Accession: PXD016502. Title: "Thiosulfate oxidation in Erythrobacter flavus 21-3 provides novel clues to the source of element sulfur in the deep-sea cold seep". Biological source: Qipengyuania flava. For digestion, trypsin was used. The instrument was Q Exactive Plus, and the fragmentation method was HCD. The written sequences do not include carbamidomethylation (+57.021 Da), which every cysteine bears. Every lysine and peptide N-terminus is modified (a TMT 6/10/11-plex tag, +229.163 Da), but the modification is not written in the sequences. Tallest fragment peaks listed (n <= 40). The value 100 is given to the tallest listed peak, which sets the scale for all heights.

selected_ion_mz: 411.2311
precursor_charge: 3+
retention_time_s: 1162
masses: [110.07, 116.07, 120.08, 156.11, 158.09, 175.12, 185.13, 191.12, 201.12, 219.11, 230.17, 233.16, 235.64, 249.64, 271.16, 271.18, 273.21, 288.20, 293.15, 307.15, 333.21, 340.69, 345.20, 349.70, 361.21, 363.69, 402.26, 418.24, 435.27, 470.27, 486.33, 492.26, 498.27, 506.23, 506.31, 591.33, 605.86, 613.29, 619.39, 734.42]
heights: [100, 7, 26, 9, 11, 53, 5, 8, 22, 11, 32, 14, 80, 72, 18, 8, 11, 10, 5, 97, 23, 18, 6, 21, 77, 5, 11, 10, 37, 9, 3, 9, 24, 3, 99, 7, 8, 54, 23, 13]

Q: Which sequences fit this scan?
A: MHDIAFIR [high]

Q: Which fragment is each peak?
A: 110.07 -> immonium H, 506.31 -> y4, 307.15 -> b3^2+, 361.21 -> b1, 249.64 -> b2^2+, 613.29 -> b3, 175.12 -> y1, 435.27 -> y3, 230.17 -> tag ion, 120.08 -> immonium F, 498.27 -> b2, 619.39 -> y5, 333.21 -> a1, 734.42 -> y6, 219.11 -> internal AF, 158.09 -> y1-NH3, 288.20 -> y2, 418.24 -> y3-NH3, 470.27 -> a2, 271.18 -> y2-NH3, 191.12 -> internal AF-CO, 363.69 -> b4^2+, 185.13 -> internal IA

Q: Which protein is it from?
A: Serine--tRNA ligase (serS, A0A5P6NCP0), residues 1 to 8.

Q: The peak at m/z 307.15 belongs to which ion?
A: mz=307.15; ion=b3^2+; description=the first 3 residues (MHD), charge 2+

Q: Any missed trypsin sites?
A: No, none.